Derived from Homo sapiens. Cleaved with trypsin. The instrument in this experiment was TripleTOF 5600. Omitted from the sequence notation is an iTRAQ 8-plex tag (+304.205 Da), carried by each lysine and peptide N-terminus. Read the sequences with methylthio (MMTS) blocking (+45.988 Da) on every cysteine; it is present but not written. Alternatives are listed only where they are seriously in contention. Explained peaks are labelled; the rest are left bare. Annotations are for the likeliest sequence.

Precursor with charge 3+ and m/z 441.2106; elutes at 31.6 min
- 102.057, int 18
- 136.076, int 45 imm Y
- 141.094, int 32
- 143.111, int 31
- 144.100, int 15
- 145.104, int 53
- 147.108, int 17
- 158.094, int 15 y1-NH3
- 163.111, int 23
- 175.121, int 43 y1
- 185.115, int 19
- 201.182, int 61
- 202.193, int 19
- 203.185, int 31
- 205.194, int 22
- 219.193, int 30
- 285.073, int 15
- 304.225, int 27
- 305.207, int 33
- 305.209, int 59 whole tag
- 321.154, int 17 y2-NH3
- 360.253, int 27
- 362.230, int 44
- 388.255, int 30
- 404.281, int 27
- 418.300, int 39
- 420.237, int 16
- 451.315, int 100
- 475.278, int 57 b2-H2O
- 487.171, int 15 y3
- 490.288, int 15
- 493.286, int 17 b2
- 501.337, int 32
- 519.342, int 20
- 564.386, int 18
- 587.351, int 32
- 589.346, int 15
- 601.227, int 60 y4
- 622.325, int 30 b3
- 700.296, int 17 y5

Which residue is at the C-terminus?
Arginine, R.

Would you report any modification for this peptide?
Nope.

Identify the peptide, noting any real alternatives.
#1 TSEVNCYR	high

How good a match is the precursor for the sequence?
A theoretical m/z of 441.2109 puts the error at -0.7 ppm.

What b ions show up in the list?
b2 and b3.